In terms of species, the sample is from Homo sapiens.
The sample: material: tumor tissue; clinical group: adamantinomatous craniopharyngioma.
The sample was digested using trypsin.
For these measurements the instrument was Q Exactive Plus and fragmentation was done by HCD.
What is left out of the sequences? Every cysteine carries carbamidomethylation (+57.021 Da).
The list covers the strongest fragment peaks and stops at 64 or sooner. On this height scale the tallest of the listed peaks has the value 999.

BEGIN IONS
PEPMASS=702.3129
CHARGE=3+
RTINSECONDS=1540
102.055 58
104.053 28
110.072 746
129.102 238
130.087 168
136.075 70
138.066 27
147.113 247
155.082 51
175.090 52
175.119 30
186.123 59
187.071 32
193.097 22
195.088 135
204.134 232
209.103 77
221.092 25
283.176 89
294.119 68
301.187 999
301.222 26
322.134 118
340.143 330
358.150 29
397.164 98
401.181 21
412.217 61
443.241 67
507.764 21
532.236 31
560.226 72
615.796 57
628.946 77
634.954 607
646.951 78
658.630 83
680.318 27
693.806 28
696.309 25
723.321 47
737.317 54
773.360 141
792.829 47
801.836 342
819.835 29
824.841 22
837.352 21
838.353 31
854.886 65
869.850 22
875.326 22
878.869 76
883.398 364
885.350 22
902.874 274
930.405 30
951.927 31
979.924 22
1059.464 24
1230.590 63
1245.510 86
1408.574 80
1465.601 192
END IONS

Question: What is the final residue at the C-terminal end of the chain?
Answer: The residue is lysine (K).

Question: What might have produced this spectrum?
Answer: MAHGYGEESEEERGLEPGK
Posterior probability: 0.99
Other possibilities: n/a

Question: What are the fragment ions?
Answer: {"301.187": "y3", "110.072": "imm H", "634.954": "y17^3", "883.398": "y16^2", "340.143": "b3", "902.874": "b16^2", "147.113": "y1", "129.102": "y1-H2O", "204.134": "y2", "130.087": "y1-NH3", "773.360": "y14^2", "195.088": "internal HG", "322.134": "b3-H2O", "397.164": "b4", "283.176": "y3-H2O", "658.630": "y18^3", "209.103": "internal AH", "560.226": "b5", "136.075": "imm Y", "443.241": "y8^2", "854.886": "y15^2", "1230.590": "y11", "412.217": "y4-H2O", "186.123": "y2-H2O", "102.055": "imm E", "615.796": "y11^2", "175.090": "a2", "155.082": "internal PG", "187.071": "internal GE", "951.927": "y17^2", "532.236": "a5", "838.353": "b15^2", "358.150": "internal HGY", "104.053": "imm M", "680.318": "y12^2", "221.092": "internal GY", "696.309": "prec-H2O^3", "875.326": "b8", "193.097": "internal GY-CO", "979.924": "b18^2", "507.764": "y9^2"}